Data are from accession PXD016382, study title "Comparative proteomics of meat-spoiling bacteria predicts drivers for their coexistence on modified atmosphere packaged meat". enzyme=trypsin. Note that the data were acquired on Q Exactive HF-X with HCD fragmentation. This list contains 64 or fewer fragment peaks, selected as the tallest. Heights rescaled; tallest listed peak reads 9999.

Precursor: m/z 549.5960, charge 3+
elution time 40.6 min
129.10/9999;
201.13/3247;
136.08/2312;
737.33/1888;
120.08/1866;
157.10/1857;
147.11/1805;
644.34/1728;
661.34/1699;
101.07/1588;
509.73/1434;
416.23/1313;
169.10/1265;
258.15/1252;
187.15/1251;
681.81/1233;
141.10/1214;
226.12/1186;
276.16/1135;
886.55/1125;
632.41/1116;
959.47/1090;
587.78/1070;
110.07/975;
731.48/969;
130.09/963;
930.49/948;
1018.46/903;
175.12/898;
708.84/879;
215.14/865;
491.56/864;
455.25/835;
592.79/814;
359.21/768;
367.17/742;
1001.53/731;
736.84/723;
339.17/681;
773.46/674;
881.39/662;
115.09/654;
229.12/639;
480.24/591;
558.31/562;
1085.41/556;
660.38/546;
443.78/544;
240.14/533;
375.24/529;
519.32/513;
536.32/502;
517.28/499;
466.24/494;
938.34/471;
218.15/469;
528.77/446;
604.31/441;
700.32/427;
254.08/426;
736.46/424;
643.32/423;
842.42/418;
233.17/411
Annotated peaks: 147.11 y1 +K, 276.16 y2 +E, 536.32 y4 +FI, 1018.46 y8, 509.73 y8^2+, 587.78 y10^2+ +GV, 681.81 y12^2+ +GM, 157.10 b2 +GV, 130.09 y1-NH3, 258.15 y2-H2O, 736.84 y13-H2O^2+, 737.33 y13-NH3^2+, 129.10 a2, 101.07 imm(Q), 110.07 imm(H), 120.08 imm(F)
Sequences that fit: {"GVQGMGVHDDDFIEK": 0.99}
Chemical formula: C70H107N19O25S | Calculated monoisotopic mass: 1645.7406 Da | Error: +15.5 ppm | Share of listed intensity explained: 42% | Bond coverage: 7 of 14 | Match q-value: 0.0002 | Residues the ladder does not order: G1-V2, G4-M5, G6-V7, H8-D11, F12-I13